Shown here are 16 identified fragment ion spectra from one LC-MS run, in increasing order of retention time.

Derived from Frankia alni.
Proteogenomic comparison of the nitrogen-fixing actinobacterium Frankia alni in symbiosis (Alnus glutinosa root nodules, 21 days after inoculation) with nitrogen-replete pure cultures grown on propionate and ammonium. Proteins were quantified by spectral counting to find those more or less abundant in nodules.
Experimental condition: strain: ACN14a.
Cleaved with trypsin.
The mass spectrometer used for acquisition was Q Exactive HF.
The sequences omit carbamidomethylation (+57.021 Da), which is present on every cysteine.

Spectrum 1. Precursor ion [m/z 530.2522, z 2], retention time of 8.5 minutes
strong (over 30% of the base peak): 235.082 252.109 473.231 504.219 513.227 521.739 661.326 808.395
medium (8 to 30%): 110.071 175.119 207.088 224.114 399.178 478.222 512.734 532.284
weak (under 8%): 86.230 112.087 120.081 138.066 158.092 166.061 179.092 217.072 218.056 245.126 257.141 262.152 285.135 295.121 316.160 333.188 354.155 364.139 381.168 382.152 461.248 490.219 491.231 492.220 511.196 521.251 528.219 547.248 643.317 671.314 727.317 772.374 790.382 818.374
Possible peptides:
#1 NHFEAQASR (0.99)
Elemental formula: C44H66N16O15
Monoisotopic mass: 1058.4894 Da
Precursor error: +0.5 ppm
Backbone bonds with an ion: 8 of 8
Fragment annotation: [(110.071, "H immonium"), (112.087, "R-NH3 immonium"), (120.081, "F immonium"), (158.092, "y1-NH3"), (175.119, "y1"), (224.114, "a2"), (235.082, "b2-NH3"), (245.126, "y2-NH3"), (252.109, "b2"), (257.141, "int. HF-CO"), (262.152, "y2"), (285.135, "int. HF"), (316.160, "y3-NH3"), (333.188, "y3"), (381.168, "b3-H2O"), (382.152, "b3-NH3"), (399.178, "b3"), (461.248, "y4"), (473.231, "y8++"), (511.196, "b4-NH3"), (521.251, "prec-H2O++"), (521.739, "prec-NH3++"), (528.219, "b4"), (532.284, "y5"), (643.317, "y6-H2O"), (661.326, "y6"), (727.317, "b6"), (790.382, "y7-H2O"), (808.395, "y7")]

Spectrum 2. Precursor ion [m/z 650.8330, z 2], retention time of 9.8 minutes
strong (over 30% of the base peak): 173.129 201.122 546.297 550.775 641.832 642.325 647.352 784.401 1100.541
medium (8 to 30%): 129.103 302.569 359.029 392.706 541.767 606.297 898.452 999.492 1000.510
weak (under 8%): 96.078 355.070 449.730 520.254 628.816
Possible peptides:
#1 TVTTNHTGISNR (0.99)
Elemental formula: C52H89N19O20
Monoisotopic mass: 1299.6531 Da
Precursor error: -1.3 ppm
Backbone bonds with an ion: 6 of 11
Fragment annotation: [(173.129, "a2"), (201.122, "b2"), (392.706, "y7++"), (449.730, "y8++"), (541.767, "y10-H2O++"), (546.297, "y5"), (550.775, "y10++"), (641.832, "prec-H2O++"), (642.325, "prec-NH3++"), (647.352, "y6"), (784.401, "y7"), (898.452, "y8"), (999.492, "y9"), (1100.541, "y10")]

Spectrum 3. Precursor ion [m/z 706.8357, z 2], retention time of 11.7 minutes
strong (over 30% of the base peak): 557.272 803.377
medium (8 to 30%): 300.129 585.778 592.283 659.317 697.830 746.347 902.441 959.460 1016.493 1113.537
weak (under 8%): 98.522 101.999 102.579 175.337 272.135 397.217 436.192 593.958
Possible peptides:
#1 GGAGGPGGVGSGGGAGANR (0.90)
Elemental formula: C54H89N23O22
Monoisotopic mass: 1411.6553 Da
Precursor error: +1.1 ppm
Backbone bonds with an ion: 8 of 18
Fragment annotation: [(272.135, "y2-NH3"), (300.129, "b5"), (436.192, "b7-H2O"), (557.272, "y14++"), (585.778, "y15++"), (592.283, "b9-H2O"), (659.317, "y8"), (697.830, "prec-H2O++"), (746.347, "y9"), (803.377, "y10"), (902.441, "y11"), (959.460, "y12"), (1016.493, "y13"), (1113.537, "y14")]

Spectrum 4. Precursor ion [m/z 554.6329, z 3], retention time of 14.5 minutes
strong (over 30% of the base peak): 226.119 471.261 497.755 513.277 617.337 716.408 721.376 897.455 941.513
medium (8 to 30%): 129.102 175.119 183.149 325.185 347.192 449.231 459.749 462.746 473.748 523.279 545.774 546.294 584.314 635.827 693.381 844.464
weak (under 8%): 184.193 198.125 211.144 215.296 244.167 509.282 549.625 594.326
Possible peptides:
#1 RQLDAHPQVAATAQR (0.99)
Elemental formula: C69H116N26O22
Monoisotopic mass: 1660.8757 Da
Precursor error: +0.7 ppm
Backbone bonds with an ion: 9 of 14
Fragment annotation: [(175.119, "y1"), (198.125, "int. PQ-CO"), (226.119, "int. PQ"), (325.185, "int. PQV"), (462.746, "y9-NH3++"), (471.261, "y9++"), (473.748, "b8++"), (513.277, "b4"), (523.279, "b9++"), (546.294, "y5"), (584.314, "b5"), (594.326, "b11++"), (617.337, "y6"), (635.827, "b12-H2O++"), (693.381, "a6"), (716.408, "y7"), (721.376, "b6"), (844.464, "y8"), (941.513, "y9")]

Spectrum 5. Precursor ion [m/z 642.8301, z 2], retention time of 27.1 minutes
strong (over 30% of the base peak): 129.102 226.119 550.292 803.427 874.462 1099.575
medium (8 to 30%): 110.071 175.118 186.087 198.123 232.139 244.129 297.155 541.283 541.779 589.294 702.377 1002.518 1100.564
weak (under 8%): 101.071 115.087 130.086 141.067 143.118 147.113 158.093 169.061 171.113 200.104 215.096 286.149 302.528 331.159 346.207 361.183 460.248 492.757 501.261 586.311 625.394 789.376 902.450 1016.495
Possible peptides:
#1 ANPQATIEVEGR (0.99)
Elemental formula: C53H89N17O20
Monoisotopic mass: 1283.6470 Da
Precursor error: -1.0 ppm
Backbone bonds with an ion: 10 of 11
Fragment annotation: [(101.071, "Q immonium"), (158.093, "a2"), (169.061, "b2-NH3"), (175.118, "y1"), (186.087, "b2"), (198.123, "int. PQ-CO"), (200.104, "int. QA"), (226.119, "int. PQ"), (232.139, "y2"), (297.155, "int. PQA"), (361.183, "y3"), (460.248, "y4"), (492.757, "y9-H2O++"), (541.283, "y10-H2O++"), (541.779, "y10-NH3++"), (550.292, "y10++"), (589.294, "y5"), (702.377, "y6"), (803.427, "y7"), (874.462, "y8"), (1002.518, "y9"), (1099.575, "y10")]

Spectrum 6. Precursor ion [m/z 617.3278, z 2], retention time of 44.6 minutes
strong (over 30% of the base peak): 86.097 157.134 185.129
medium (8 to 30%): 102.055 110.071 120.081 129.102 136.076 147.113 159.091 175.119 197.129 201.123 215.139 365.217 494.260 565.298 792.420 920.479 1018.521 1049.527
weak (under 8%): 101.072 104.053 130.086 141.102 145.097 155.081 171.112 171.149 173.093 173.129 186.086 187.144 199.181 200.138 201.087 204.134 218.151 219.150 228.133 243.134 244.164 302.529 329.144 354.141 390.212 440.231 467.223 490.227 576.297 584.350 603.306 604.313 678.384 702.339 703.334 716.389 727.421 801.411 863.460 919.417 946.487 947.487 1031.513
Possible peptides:
#1 AIEGANLAEFAK (0.99)
Elemental formula: C55H88N14O18
Monoisotopic mass: 1232.6401 Da
Precursor error: +0.8 ppm
Backbone bonds with an ion: 10 of 11
Fragment annotation: [(86.097, "L/I immonium"), (102.055, "E immonium"), (120.081, "F immonium"), (129.102, "y1-H2O"), (130.086, "y1-NH3"), (147.113, "y1"), (157.134, "a2"), (173.093, "int. AE-CO"), (185.129, "b2"), (186.086, "int. AN"), (200.138, "y2-H2O"), (201.087, "int. AE"), (201.123, "y2-NH3"), (215.139, "int. IE-CO"), (218.151, "y2"), (228.133, "int. NL"), (243.134, "int. IE"), (365.217, "y3"), (494.260, "y4"), (565.298, "y5"), (678.384, "y6"), (792.420, "y7"), (863.460, "y8"), (920.479, "y9"), (1031.513, "y10-H2O"), (1049.527, "y10")]

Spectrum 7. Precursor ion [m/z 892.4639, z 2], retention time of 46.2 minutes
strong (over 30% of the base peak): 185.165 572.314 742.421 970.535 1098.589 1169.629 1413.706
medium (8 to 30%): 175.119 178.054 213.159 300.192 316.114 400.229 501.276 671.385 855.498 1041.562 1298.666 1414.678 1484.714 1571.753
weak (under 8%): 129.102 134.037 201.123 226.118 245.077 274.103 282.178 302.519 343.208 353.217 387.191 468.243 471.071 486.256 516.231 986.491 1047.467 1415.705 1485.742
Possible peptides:
#1 VLSADEAGADLAVATGPAR (0.99)
Elemental formula: C75H126N22O28
Monoisotopic mass: 1782.9112 Da
Precursor error: +1.2 ppm
Backbone bonds with an ion: 16 of 18
Fragment annotation: [(175.119, "y1"), (185.165, "a2"), (201.123, "int. LS"), (213.159, "b2"), (226.118, "int. GPA"), (245.077, "int. DE"), (274.103, "int. SAD"), (282.178, "b3-H2O"), (300.192, "b3"), (316.114, "int. ADE"), (343.208, "y3"), (353.217, "b4-H2O"), (400.229, "y4"), (468.243, "b5-H2O"), (486.256, "b5"), (501.276, "y5"), (572.314, "y6"), (671.385, "y7"), (742.421, "y8"), (855.498, "y9"), (970.535, "y10"), (1041.562, "y11"), (1098.589, "y12"), (1169.629, "y13"), (1298.666, "y14"), (1413.706, "y15"), (1484.714, "y16"), (1571.753, "y17")]

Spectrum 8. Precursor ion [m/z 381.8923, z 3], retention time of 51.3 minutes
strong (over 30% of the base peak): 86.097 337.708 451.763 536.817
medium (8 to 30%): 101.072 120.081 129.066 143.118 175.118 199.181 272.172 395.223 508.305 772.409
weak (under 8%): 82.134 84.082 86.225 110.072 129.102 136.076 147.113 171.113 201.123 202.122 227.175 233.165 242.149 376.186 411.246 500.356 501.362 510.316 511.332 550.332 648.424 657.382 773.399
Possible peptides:
#1 AGLLDFVRPR (0.99)
Elemental formula: C52H86N16O13
Monoisotopic mass: 1142.6560 Da
Precursor error: -0.8 ppm
Backbone bonds with an ion: 7 of 9
Fragment annotation: [(86.097, "L/I immonium"), (101.072, "a2"), (120.081, "F immonium"), (129.066, "b2"), (143.118, "int. GL-CO"), (171.113, "int. GL"), (175.118, "y1"), (199.181, "int. LL-CO"), (227.175, "int. LL"), (242.149, "b3"), (272.172, "y2"), (337.708, "y5++"), (376.186, "int. LDF"), (395.223, "y6++"), (411.246, "y3-NH3"), (451.763, "y7++"), (508.305, "y8++"), (510.316, "y4-NH3"), (536.817, "y9++"), (657.382, "y5-NH3"), (772.409, "y6-NH3")]

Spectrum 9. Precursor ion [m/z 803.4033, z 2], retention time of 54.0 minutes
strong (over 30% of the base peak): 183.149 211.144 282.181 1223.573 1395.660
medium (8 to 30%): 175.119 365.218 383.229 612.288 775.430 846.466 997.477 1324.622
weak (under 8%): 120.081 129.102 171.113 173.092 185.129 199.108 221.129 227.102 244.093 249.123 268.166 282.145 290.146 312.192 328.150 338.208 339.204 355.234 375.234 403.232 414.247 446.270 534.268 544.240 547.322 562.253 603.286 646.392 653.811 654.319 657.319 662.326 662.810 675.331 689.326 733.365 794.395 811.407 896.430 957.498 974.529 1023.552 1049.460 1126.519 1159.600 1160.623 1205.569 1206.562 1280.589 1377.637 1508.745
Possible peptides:
#1 PIATPETYAQMLDR (0.99)
Elemental formula: C70H112N18O23S
Monoisotopic mass: 1604.7868 Da
Precursor error: +3.2 ppm
Backbone bonds with an ion: 13 of 13
Fragment annotation: [(171.113, "int. TP-CO"), (173.092, "int. AT"), (175.119, "y1"), (183.149, "a2"), (185.129, "int. IA"), (199.108, "int. TP"), (211.144, "b2"), (227.102, "int. PE"), (282.181, "b3"), (290.146, "y2"), (328.150, "int. TPE"), (355.234, "a4"), (365.218, "b4-H2O"), (383.229, "b4"), (403.232, "y3"), (534.268, "y4"), (562.253, "int. PETYA"), (603.286, "y10-H2O++"), (612.288, "y10++"), (653.811, "y11-H2O++"), (662.326, "y5"), (662.810, "y11++"), (689.326, "y12-H2O++"), (733.365, "y6"), (794.395, "prec-H2O++"), (896.430, "y7"), (997.477, "y8"), (1126.519, "y9"), (1205.569, "y10-H2O"), (1223.573, "y10"), (1324.622, "y11"), (1377.637, "y12-H2O"), (1395.660, "y12"), (1508.745, "y13")]
Probably mixed in: TFTTELLAGDQAGQQAEVTATVR/3 at m/z 803.07, with b2 249.123, y3 375.234, y4 446.270, y5 547.322, y6 646.392, y7 775.430, y8 846.466, y9 974.529, y11 1159.600

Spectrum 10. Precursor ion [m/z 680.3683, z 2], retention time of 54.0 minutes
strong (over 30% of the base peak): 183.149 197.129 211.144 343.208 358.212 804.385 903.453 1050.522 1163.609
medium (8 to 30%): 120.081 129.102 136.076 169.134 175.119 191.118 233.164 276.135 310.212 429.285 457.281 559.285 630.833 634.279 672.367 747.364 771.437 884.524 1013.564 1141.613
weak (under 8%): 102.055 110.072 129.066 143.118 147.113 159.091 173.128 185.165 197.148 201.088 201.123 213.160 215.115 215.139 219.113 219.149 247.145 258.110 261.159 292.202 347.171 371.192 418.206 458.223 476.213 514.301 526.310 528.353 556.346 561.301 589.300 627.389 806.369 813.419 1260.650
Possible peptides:
#1 VPLFVGLSEQDR (0.99)
Elemental formula: C61H98N16O19
Monoisotopic mass: 1358.7194 Da
Precursor error: +1.9 ppm
Backbone bonds with an ion: 9 of 11
Fragment annotation: [(102.055, "E immonium"), (120.081, "F immonium"), (169.134, "a2"), (173.128, "int. LS-CO"), (175.119, "y1"), (183.149, "int. PL-CO"), (197.129, "b2"), (201.123, "int. LS"), (211.144, "int. PL"), (219.149, "int. FV-CO"), (233.164, "int. LF-CO"), (247.145, "int. FV"), (258.110, "int. EQ"), (261.159, "int. LF"), (292.202, "b3-H2O"), (310.212, "b3"), (358.212, "int. PLF"), (418.206, "y3"), (429.285, "a4"), (457.281, "b4"), (458.223, "int. LSEQ"), (514.301, "int. PLFVG"), (528.353, "a5"), (556.346, "b5"), (627.389, "int. PLFVGL"), (630.833, "y11++"), (634.279, "y5"), (747.364, "y6"), (804.385, "y7"), (903.453, "y8"), (1050.522, "y9"), (1163.609, "y10"), (1260.650, "y11")]

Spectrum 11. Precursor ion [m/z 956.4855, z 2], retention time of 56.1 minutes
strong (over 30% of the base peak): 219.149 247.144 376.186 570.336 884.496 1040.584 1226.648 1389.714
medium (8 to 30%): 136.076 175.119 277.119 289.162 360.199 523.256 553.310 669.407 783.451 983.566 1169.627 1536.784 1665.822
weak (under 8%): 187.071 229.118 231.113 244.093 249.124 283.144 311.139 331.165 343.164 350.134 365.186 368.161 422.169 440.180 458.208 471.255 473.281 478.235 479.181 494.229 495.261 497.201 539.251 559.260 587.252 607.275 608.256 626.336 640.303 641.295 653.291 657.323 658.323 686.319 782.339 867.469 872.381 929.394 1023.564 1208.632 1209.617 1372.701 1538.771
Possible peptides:
#1 FVEFYGEGVTNVPLANR (0.99)
Elemental formula: C88H130N22O26
Monoisotopic mass: 1910.9527 Da
Precursor error: +2.0 ppm
Backbone bonds with an ion: 15 of 16
Fragment annotation: [(136.076, "Y immonium"), (175.119, "y1"), (187.071, "int. GE"), (219.149, "a2"), (229.118, "int. VE"), (244.093, "int. GEG"), (247.144, "b2"), (249.124, "int. EF-CO"), (277.119, "int. EF"), (283.144, "int. FY-CO"), (289.162, "y2"), (311.139, "int. FY"), (343.164, "int. GEGV"), (350.134, "int. YGE"), (360.199, "y3"), (368.161, "int. FYG"), (376.186, "b3"), (422.169, "int. EFY-H2O"), (440.180, "int. EFY"), (473.281, "y4"), (495.261, "a4"), (497.201, "int. EFYG"), (523.256, "b4"), (539.251, "int. VEFY"), (553.310, "y5-NH3"), (570.336, "y5"), (658.323, "a5"), (669.407, "y6"), (686.319, "b5"), (783.451, "y7"), (867.469, "y8-NH3"), (872.381, "b7"), (884.496, "y8"), (983.566, "y9"), (1023.564, "y10-NH3"), (1040.584, "y10"), (1169.627, "y11"), (1208.632, "y12-H2O"), (1209.617, "y12-NH3"), (1226.648, "y12"), (1389.714, "y13"), (1536.784, "y14"), (1665.822, "y15")]

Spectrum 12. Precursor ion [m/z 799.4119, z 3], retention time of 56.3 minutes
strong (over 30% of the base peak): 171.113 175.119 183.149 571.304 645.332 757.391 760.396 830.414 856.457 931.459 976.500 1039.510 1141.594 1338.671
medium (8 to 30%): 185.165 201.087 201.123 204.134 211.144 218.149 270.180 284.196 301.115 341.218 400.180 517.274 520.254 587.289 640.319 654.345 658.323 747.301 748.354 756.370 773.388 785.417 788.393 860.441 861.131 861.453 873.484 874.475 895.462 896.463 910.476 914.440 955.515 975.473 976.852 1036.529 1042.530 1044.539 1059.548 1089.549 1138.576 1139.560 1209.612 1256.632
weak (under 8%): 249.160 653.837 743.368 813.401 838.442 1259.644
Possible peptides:
#1 AVLGMADVVVANDPITGQGANNAAK (0.99)
Elemental formula: C101H170N30O35S
Monoisotopic mass: 2395.2166 Da
Precursor error: -1.1 ppm
Backbone bonds with an ion: 15 of 24
Fragment annotation: [(171.113, "b2"), (183.149, "int. PI-CO"), (201.123, "y2-NH3"), (211.144, "int. PI"), (218.149, "y2"), (270.180, "int. VLG"), (284.196, "b3"), (301.115, "int. AND"), (341.218, "b4"), (400.180, "int. VAND"), (517.274, "y5"), (571.304, "y12++"), (640.319, "b7-H2O"), (645.332, "y7"), (658.323, "b7"), (756.370, "y8-NH3"), (757.391, "b8"), (773.388, "y8"), (830.414, "y9"), (838.442, "b9-H2O"), (856.457, "b9"), (861.453, "y18-NH3++"), (914.440, "y10-NH3"), (931.459, "y10"), (1044.539, "y11"), (1141.594, "y12"), (1256.632, "y13")]

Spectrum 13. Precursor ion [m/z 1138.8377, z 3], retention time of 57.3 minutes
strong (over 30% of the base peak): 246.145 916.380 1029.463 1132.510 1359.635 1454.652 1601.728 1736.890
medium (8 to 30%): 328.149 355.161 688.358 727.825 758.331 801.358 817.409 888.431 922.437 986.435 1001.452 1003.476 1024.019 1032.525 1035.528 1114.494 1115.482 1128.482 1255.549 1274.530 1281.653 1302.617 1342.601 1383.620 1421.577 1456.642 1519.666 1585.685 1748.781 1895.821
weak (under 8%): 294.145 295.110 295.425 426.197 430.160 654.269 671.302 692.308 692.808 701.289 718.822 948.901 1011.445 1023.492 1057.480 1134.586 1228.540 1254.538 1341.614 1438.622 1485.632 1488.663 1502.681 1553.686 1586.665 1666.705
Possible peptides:
#1 LSQGDYDHLPEQAFFM[Oxidation]CGGIEDAEKNAENL (0.99)
Elemental formula: C146H216N38O53S2
Monoisotopic mass: 3413.4816 Da
Precursor error: +2.8 ppm
Backbone bonds with an ion: 16 of 29
Fragment annotation: [(246.145, "y2"), (295.110, "int. FM[Oxidation]"), (355.161, "int. PEQ"), (426.197, "int. PEQA"), (688.358, "y6"), (692.308, "b12++"), (692.808, "b12++ M+1"), (718.822, "b13-H2O++"), (727.825, "b13++"), (801.358, "b14++"), (817.409, "y7"), (888.431, "y8"), (916.380, "b8"), (986.435, "y9-NH3"), (1003.476, "y9"), (1011.445, "b9-H2O"), (1029.463, "b9"), (1114.494, "y10-H2O"), (1115.482, "y10-NH3"), (1132.510, "y10"), (1255.549, "b11"), (1302.617, "y12"), (1341.614, "y13-H2O"), (1342.601, "y13-NH3"), (1359.635, "y13"), (1383.620, "b12"), (1454.652, "b13"), (1519.666, "y14"), (1601.728, "b14"), (1666.705, "y15"), (1748.781, "b15"), (1895.821, "b16")]

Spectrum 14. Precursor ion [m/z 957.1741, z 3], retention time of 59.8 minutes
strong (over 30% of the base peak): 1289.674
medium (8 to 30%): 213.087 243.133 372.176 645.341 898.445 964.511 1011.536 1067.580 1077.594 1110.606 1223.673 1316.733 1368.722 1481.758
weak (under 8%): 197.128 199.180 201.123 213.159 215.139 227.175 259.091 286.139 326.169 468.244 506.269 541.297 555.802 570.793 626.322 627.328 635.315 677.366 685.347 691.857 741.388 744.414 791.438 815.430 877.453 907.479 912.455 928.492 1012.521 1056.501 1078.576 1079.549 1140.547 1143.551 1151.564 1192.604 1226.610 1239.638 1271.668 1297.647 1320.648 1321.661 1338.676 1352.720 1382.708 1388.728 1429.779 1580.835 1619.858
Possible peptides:
#1 VPKSEVEELVLEEVPDIGYEQIGGLK (0.99)
Elemental formula: C129H209N29O44
Monoisotopic mass: 2868.5008 Da
Precursor error: -0.1 ppm
Backbone bonds with an ion: 14 of 25
Fragment annotation: [(197.128, "b2"), (213.087, "int. PD"), (213.159, "int. LV"), (215.139, "int. EL-CO"), (243.133, "int. EL"), (259.091, "int. EE"), (286.139, "int. DIG"), (326.169, "int. EVP"), (372.176, "int. EEL"), (506.269, "b9++"), (541.297, "b5"), (555.802, "b10++"), (645.341, "y12++"), (741.388, "b13++"), (744.414, "y7"), (898.445, "b8"), (907.479, "y8"), (964.511, "y9"), (1011.536, "b9"), (1077.594, "y10"), (1110.606, "b10"), (1192.604, "y11"), (1223.673, "b11"), (1239.638, "b22-H2O++"), (1271.668, "y12-H2O"), (1289.674, "y12"), (1352.720, "b12"), (1388.728, "y13"), (1481.758, "b13"), (1580.835, "b14")]

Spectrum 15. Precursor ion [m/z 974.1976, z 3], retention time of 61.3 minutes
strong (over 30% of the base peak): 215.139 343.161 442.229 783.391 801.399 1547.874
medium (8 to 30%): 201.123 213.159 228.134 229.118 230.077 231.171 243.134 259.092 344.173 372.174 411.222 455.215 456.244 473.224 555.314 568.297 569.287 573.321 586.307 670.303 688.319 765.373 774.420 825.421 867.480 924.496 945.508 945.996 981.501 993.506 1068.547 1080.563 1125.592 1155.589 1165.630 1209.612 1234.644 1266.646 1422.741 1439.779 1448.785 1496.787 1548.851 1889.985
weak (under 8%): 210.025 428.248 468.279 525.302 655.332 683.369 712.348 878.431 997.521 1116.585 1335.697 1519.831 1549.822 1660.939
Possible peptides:
#1 TLEELSGAPVSAIGVGPGRDQTLVINDLV (0.90)
Elemental formula: C127H214N34O44
Monoisotopic mass: 2919.5553 Da
Precursor error: +5.4 ppm
Backbone bonds with an ion: 10 of 28
Fragment annotation: [(213.159, "y2-H2O"), (215.139, "b2"), (231.171, "y2"), (343.161, "int. IND"), (372.174, "int. LEE"), (442.229, "y4-H2O"), (455.215, "b4-H2O"), (456.244, "int. INDL"), (468.279, "int. PVSAI"), (473.224, "b4"), (525.302, "int. PVSAIG"), (555.314, "y5-H2O"), (568.297, "b5-H2O"), (573.321, "y5"), (586.307, "b5"), (655.332, "b6-H2O"), (712.348, "b7-H2O"), (783.391, "b8-H2O"), (801.399, "b8"), (997.521, "b10"), (1068.547, "b22++"), (1116.585, "b23-NH3++"), (1155.589, "b12"), (1165.630, "b24-H2O++"), (1439.779, "y13")]

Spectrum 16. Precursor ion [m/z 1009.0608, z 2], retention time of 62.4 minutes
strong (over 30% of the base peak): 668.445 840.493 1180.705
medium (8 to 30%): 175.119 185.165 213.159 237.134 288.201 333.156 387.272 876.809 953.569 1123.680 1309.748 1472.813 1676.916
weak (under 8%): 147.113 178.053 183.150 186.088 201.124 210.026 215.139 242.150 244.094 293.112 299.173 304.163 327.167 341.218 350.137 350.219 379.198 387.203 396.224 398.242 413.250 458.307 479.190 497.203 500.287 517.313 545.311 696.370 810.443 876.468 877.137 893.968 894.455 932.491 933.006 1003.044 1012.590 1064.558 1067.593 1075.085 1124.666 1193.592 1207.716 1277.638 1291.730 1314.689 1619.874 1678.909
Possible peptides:
#1 VLQGFYEGLGIGDPLAVIR (0.99)
Elemental formula: C94H149N23O26
Monoisotopic mass: 2016.1044 Da
Precursor error: +1.3 ppm
Backbone bonds with an ion: 14 of 18
Fragment annotation: [(175.119, "y1"), (185.165, "a2"), (186.088, "int. QG"), (213.159, "b2"), (242.150, "int. LQ"), (288.201, "y2"), (293.112, "int. YE"), (299.173, "int. LQG"), (333.156, "int. QGF"), (341.218, "b3"), (350.137, "int. YEG"), (387.272, "y3"), (398.242, "b4"), (458.307, "y4"), (497.203, "int. GFYE"), (517.313, "a5"), (545.311, "b5"), (668.445, "y6"), (810.443, "y15++"), (840.493, "y8"), (893.968, "y17-H2O++"), (953.569, "y9"), (1123.680, "y11"), (1180.705, "y12"), (1291.730, "y13-H2O"), (1309.748, "y13"), (1472.813, "y14"), (1619.874, "y15"), (1676.916, "y16")]